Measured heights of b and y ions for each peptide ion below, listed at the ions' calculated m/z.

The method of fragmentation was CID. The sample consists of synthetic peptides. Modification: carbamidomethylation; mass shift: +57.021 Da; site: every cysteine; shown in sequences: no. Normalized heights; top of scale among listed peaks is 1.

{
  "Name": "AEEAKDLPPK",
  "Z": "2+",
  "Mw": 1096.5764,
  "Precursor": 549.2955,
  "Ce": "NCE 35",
  "masses": [201.087,244.166,285.168,330.130,341.218,349.216,379.190,384.734,401.167,427.716,449.256,454.302,476.243,513.777,529.262,569.329,644.289,697.424,757.373,768.461,854.425,897.504,951.478,1026.547],
  "heights": [0.133,0.162,0.001,0.061,0.512,0.003,0.006,0.026,0.075,0.060,0.181,1.000,0.022,0.075,0.068,0.088,0.864,0.114,0.363,0.220,0.114,0.176,0.007,0.002],
  "ann": ["b2","y2","y5 2+","b3","y3","y6 2+","b7 2+","y7 2+","b4","b8 2+","y8 2+","y4","b9 2+","y9 2+","b5","y5","b6","y6","b7","y7","b8","y8","b9","y9"]
}

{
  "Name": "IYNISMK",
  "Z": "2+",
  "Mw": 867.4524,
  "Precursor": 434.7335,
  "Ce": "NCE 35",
  "masses": [147.113,277.155,278.153,365.185,378.191,391.198,478.269,504.282,591.314,592.312,722.354,755.376],
  "heights": [0.034,0.212,0.100,0.098,0.026,0.072,0.085,0.027,0.028,1.000,0.041,0.405],
  "ann": ["y1","b2","y2","y3","y6 2+","b3","y4","b4","b5","y5","b6","y6"]
}

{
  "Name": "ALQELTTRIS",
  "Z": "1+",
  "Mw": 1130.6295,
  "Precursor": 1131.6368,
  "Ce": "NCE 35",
  "masses": [375.235,442.230,476.283,555.314,577.330,656.361,690.414,757.409,819.457,913.510,947.516,1026.594,1060.600],
  "heights": [0.011,0.031,0.030,0.059,0.024,0.048,0.291,0.021,0.031,1.000,0.040,0.586,0.018],
  "ann": ["y3","b4","y4","b5","y5","b6","y6","b7","y7","b8","y8","b9","y9"]
}

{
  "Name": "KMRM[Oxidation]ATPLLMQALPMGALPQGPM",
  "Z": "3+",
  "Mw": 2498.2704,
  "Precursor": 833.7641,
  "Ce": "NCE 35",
  "masses": [247.111,260.143,304.133,317.662,368.186,416.244,432.191,473.254,529.244,563.279,595.316,634.316,642.328,659.346,694.864,713.365,735.364,751.406,770.387,799.933,865.453,893.964,901.427,929.482,945.501,986.024,998.480,1034.551,1058.585,1098.580,1111.564,1127.091,1175.617,1182.601,1189.625,1310.660,1317.684,1388.721,1441.700,1501.805,1554.784,1598.858,1667.868,1764.921],
  "heights": [0.019,0.001,0.026,0.002,0.012,0.002,0.006,0.015,0.247,0.006,0.071,0.009,0.035,0.057,0.092,0.008,0.014,0.409,0.022,0.019,0.037,0.011,0.010,0.088,0.004,1.000,0.164,0.028,0.004,0.292,0.033,0.379,0.010,0.015,0.002,0.022,0.001,0.004,0.014,0.004,0.004,0.001,0.001,0.003],
  "ann": ["y2","b2","y3","b5 2+","b6 2+","b3","y4","b8 2+","y5","b4","b10 2+","b5","y6","b11 2+","b12 2+","y7","b6","b13 2+","y8","b14 2+","b15 2+","b16 2+","y9","b17 2+","b8","b18 2+","y10","b19 2+","b9","b20 2+","y11","b21 2+","b22 2+","y12","b10","y13","b11","b12","y14","b13","y15","b14","y16","y17"]
}

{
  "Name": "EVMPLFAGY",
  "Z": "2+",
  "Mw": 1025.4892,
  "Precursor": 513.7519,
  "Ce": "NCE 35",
  "masses": [182.081,229.118,239.103,310.140,360.159,457.208,457.212,570.292,570.296,667.345,717.364,788.401,798.385,845.423,897.454],
  "heights": [0.382,0.088,0.354,0.714,0.212,0.383,0.383,0.359,0.359,0.534,1.000,0.513,0.028,0.440,0.002],
  "ann": ["y1","b2","y2","y3","b3","y4","b4","y5","b5","y6","b6","b7","y7","b8","y8"]
}